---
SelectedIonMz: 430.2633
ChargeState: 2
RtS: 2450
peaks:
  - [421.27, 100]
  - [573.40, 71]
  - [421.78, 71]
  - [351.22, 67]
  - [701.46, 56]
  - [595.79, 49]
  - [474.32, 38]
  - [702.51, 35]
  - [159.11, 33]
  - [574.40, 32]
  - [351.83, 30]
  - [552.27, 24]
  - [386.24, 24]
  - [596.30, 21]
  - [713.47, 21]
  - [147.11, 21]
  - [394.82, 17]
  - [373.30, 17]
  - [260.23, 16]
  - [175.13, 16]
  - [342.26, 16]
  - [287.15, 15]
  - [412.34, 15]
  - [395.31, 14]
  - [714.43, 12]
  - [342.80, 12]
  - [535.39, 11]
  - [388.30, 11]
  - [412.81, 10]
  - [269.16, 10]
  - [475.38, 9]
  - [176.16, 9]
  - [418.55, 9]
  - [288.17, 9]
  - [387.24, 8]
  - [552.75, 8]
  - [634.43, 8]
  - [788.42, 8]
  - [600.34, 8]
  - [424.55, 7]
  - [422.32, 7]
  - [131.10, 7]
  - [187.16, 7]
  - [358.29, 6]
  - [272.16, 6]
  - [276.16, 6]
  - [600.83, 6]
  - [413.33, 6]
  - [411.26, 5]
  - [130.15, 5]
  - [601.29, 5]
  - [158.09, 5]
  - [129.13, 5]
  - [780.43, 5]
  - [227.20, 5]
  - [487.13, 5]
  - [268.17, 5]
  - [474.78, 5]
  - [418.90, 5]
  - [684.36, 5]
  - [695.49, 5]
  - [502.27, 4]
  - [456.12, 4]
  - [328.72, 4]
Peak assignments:
m/z 147.11: y1+ +K
m/z 260.23: y2+ +L
m/z 373.30: y3+ +L
m/z 474.32: y4+ +T
m/z 573.40: y5+ +V
m/z 701.46: y6+ +Q
m/z 351.22: y6++
m/z 788.42: y7+ +S
m/z 394.82: y7++
m/z 159.11: b2+ +AS
m/z 287.15: b3+ +Q
m/z 386.24: b4+ +V
m/z 487.13: b5+ +T
m/z 600.34: b6+ +L
m/z 713.47: b7+ +L
m/z 129.13: y1-H2O+
m/z 130.15: y1-NH3+
m/z 684.36: y6-NH3+
m/z 269.16: b3-H2O+
m/z 695.49: b7-H2O+
m/z 131.10: a2+
m/z 421.27: precursor-H2O++
m/z 387.24: b4+ isotope
m/z 574.40: y5+ isotope
m/z 714.43: b7+ isotope
Candidates, best first:
- ASQVTLLK 0.99
Precursor error: -6.3 ppm
Share of listed intensity explained: 55%
Bonds covered: 7 of 7
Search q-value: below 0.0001
Order taken from the database: none

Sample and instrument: The material is from Prymnesium parvum. Digestion of the proteins employed trypsin. Tandem mass spectra were obtained on Orbitrap Fusion by means of CID fragmentation. The fragment scans are low resolution (about ±0.5 m/z).